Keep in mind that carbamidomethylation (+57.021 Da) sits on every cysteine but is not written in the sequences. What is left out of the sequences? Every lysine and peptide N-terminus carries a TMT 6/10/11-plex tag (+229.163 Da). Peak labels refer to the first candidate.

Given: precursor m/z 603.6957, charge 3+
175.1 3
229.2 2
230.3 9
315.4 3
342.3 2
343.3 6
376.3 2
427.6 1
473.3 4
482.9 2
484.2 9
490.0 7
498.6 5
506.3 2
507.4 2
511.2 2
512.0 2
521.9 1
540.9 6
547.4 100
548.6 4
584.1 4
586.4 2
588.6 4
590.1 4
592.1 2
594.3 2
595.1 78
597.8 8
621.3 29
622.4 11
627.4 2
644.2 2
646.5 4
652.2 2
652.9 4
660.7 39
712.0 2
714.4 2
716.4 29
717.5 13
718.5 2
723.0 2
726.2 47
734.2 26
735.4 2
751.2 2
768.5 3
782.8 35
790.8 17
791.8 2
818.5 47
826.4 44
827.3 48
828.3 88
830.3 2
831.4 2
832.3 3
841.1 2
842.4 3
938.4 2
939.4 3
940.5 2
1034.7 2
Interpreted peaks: 547.4 is b5 2+, 595.1 is y8 2+, 726.2 is b8 2+, 660.7 is b7 2+, 782.8 is b9 2+, 716.4 is y6, 621.3 is b3, 734.2 is y10 2+, 717.5 is y6 M+1, 622.4 is b3 M+1, 597.8 is p-H2O 3+, 343.3 is b1, 473.3 is y4-NH3, 315.4 is a1, 175.1 is y1, 342.3 is y3-NH3, 506.3 is b2
Assignment: LYDKDLLMLAR, 0.99
Molecular formula: C77[13C]8H143N17[15N]2O21S
Precursor mass error: +0.9 ppm
Cleavages seen: 8 of 10
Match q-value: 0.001
Measured neutral mass: 1808.065 Da
Residues the ladder does not order: K4-D5

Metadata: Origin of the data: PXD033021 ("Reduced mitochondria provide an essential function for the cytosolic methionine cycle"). The sample comes from Paratrimastix pyriformis. The peptides result from digestion with trypsin. How were the spectra acquired? On Orbitrap Fusion, using CID. Fragments were measured at unit resolution, so match them within 0.5 m/z.